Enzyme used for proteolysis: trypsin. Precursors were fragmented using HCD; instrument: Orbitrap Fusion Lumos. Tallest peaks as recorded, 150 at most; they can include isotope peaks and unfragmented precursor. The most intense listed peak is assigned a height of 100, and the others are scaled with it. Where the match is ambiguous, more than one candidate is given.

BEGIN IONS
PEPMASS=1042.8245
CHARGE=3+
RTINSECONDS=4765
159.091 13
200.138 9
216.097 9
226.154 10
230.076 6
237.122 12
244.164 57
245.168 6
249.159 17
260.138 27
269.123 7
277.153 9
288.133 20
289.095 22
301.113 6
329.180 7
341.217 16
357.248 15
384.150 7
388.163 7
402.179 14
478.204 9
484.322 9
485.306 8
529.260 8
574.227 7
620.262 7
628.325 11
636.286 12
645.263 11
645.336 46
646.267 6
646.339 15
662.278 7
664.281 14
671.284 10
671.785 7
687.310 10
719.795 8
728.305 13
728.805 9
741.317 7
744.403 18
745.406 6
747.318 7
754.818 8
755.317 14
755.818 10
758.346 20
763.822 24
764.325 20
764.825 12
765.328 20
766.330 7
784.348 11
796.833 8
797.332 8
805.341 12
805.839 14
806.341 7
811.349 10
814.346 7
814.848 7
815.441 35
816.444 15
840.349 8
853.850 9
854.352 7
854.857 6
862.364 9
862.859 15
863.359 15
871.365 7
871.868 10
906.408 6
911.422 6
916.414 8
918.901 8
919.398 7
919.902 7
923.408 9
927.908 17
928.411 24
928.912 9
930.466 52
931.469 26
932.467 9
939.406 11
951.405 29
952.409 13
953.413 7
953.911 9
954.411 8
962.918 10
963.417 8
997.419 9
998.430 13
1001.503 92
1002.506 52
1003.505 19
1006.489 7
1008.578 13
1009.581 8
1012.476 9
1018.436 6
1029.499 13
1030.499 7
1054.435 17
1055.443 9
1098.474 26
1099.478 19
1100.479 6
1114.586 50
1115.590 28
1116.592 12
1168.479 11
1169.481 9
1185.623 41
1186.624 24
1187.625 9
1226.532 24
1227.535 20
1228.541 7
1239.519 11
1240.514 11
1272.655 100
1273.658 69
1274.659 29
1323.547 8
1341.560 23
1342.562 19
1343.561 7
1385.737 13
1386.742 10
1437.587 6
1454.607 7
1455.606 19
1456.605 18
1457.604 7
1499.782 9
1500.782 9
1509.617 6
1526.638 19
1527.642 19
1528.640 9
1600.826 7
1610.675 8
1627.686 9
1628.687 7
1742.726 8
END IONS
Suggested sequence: TWGPGHEWFQDNATNISAIADAVC[Carbamidomethyl]QLPK
ID confidence: confident
Runners-up: nothing close
Molecular formula: C139H204N38O43S
Calculated monoisotopic mass: 3125.4665 Da
Precursor error: -4.7 ppm
Observed mass: 3125.452 Da
Stretches of unproven order: T1-W2, G3-H6, E7-W8, P27-K28
Assignments: 159.091 -> imm. W, 216.097 -> int TN, 226.154 -> y2-H2O, 230.076 -> int DN, 244.164 -> y2, 245.168 -> y2 iso1, 260.138 -> a2, 288.133 -> b2, 289.095 -> int C[Carbamidomethyl]Q, 301.113 -> int DNA, 329.180 -> int TNI, 357.248 -> y3, 388.163 -> int VC[Carbamidomethyl]Q, 402.179 -> int C[Carbamidomethyl]QL, 485.306 -> y4, 636.286 -> b6, 645.336 -> y5, 646.339 -> y5 iso1, 662.278 -> b11-H2O(2+), 671.284 -> b11(2+), 671.785 -> b11(2+) iso1, 719.795 -> b12-NH3(2+), 728.305 -> b12(2+), 728.805 -> b12(2+) iso1, 744.403 -> y6, 745.406 -> y6 iso1, 747.318 -> b7-H2O, 754.818 -> b13-H2O(2+), 755.317 -> b13-H2O(2+) iso1, 755.818 -> b13-H2O(2+) iso2, 763.822 -> b13(2+), 764.325 -> b13(2+) iso1, 764.825 -> b13(2+) iso2, 765.328 -> b13(2+) iso3, 805.341 -> b14-H2O(2+), 805.839 -> b14-NH3(2+), 806.341 -> b14-NH3(2+) iso1, 814.346 -> b14(2+), 814.848 -> b14(2+) iso1, 815.441 -> y7, 816.444 -> y7 iso1, 862.364 -> b15-H2O(2+), 862.859 -> b15-NH3(2+), 863.359 -> b15-NH3(2+) iso1, 871.365 -> b15(2+), 871.868 -> b15(2+) iso1, 918.901 -> b16-H2O(2+), 919.398 -> b16-H2O(2+) iso1, 919.902 -> b16-H2O(2+) iso2, 923.408 -> a8, 927.908 -> b16(2+), 928.411 -> b16(2+) iso1, 928.912 -> b16(2+) iso2, 930.466 -> y8, 931.469 -> y8 iso1, 932.467 -> y8 iso2, 951.405 -> b8, 952.409 -> b8 iso1, 953.413 -> b8 iso2, 954.411 -> b8 iso3, 962.918 -> b17-NH3(2+), 963.417 -> b17-NH3(2+) iso1, 998.430 -> b18-NH3(2+), 1001.503 -> y9, 1002.506 -> y9 iso1, 1003.505 -> y9 iso2, 1006.489 -> y19-NH3(2+), 1098.474 -> b9, 1099.478 -> b9 iso1, 1100.479 -> b9 iso2, 1114.586 -> y10, 1115.590 -> y10 iso1, 1116.592 -> y10 iso2, 1185.623 -> y11, 1186.624 -> y11 iso1, 1187.625 -> y11 iso2, 1226.532 -> b10, 1227.535 -> b10 iso1, 1228.541 -> b10 iso2, 1272.655 -> y12, 1273.658 -> y12 iso1, 1274.659 -> y12 iso2, 1323.547 -> b11-H2O, 1341.560 -> b11, 1342.562 -> b11 iso1, 1343.561 -> b11 iso2, 1385.737 -> y13, 1386.742 -> y13 iso1, 1437.587 -> b12-H2O, 1455.606 -> b12, 1456.605 -> b12 iso1, 1457.604 -> b12 iso2, 1499.782 -> y14, 1500.782 -> y14 iso1, 1509.617 -> b13-NH3, 1526.638 -> b13, 1527.642 -> b13 iso1, 1528.640 -> b13 iso2, 1600.826 -> y15, 1627.686 -> b14, 1628.687 -> b14 iso1